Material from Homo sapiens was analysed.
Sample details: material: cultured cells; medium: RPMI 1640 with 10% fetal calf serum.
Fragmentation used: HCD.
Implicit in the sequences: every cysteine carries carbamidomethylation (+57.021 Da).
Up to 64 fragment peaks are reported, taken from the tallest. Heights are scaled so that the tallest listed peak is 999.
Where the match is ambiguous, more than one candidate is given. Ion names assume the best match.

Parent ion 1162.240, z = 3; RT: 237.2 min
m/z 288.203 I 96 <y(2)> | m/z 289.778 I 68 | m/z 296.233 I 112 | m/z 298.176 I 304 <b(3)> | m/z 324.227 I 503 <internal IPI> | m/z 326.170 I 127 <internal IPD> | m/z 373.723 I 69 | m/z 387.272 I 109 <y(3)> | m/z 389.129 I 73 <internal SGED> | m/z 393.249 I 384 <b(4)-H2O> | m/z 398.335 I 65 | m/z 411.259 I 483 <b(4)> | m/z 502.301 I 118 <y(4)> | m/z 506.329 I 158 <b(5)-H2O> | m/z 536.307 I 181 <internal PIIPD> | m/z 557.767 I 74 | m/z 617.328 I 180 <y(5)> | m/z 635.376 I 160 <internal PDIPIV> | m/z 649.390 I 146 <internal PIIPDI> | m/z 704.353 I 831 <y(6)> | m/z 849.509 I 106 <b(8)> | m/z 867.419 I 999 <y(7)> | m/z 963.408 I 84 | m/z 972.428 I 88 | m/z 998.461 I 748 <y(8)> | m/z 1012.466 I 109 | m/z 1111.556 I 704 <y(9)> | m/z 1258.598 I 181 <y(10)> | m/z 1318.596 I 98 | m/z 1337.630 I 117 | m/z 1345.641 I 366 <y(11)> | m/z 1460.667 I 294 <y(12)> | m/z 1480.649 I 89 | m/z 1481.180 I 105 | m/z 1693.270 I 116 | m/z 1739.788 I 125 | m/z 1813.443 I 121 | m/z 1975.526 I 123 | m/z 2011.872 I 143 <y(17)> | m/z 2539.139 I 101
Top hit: SIPIIPDIPIVDAQSGEDYDSFLMYSDDVLR via the M+1 peak - 85%; or SIPIIPDIPIVDAQ[Deamidated]SGEDYDSFLMYSDDVLR - 5%
Modified residues: none; Bond coverage: 15 of 30; Organism: Homo sapiens